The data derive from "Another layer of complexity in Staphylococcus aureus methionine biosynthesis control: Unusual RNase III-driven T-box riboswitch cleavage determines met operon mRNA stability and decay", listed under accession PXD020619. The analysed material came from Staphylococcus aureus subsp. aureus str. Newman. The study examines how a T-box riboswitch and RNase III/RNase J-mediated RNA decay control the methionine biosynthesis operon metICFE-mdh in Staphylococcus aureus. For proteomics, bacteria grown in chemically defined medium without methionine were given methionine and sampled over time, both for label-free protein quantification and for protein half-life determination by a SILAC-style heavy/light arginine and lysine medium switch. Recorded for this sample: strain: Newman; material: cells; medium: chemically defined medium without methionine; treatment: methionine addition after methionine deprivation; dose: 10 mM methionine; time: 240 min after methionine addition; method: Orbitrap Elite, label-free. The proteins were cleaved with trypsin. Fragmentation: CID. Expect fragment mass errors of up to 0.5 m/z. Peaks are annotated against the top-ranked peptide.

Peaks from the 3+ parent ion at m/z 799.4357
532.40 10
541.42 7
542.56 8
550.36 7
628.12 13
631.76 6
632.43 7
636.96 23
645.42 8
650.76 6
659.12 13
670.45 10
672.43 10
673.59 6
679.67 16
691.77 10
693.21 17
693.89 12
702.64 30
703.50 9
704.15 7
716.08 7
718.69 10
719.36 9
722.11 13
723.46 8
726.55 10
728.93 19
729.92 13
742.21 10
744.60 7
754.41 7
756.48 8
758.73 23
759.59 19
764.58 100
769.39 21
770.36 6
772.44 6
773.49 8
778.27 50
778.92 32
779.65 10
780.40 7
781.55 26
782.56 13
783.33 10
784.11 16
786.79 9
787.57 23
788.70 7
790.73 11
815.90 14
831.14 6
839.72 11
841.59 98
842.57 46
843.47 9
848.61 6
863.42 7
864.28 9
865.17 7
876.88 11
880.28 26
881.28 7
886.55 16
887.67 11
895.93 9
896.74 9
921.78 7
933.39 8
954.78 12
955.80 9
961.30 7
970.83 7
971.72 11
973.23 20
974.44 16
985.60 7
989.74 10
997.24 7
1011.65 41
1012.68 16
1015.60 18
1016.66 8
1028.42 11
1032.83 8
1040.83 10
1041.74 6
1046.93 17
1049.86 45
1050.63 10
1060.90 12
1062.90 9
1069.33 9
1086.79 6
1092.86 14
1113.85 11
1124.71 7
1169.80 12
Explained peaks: {"y5": 532.40, "y6 +L": 645.42, "y7 +V": 744.60, "y8 +P": 841.59, "y9 +L": 954.78, "y10 +G": 1011.65, "y13++ +KEL": 691.77, "y19++": 1049.86, "y20++ +K": 1113.85, "b5": 672.43, "b7 +DV": 886.55, "b8 +E": 1015.60, "b10++ +KE": 636.96, "b12++ +LG": 722.11, "b13++ +L": 778.27, "y7-H2O": 726.55, "y8 isotope": 842.57, "b7 isotope": 887.67, "y10 isotope": 1012.68, "b8 isotope": 1016.66}
Best hit: (cam)-IKDEEDVEKELGLPVLGSIQK (prob. 0.65); IK(cam)DEEDVEKELGLPVLGSIQK (prob. 0.15)
Protein match: Capsular polysaccharide type 5 biosynthesis protein cap5A (cap5A, P95695)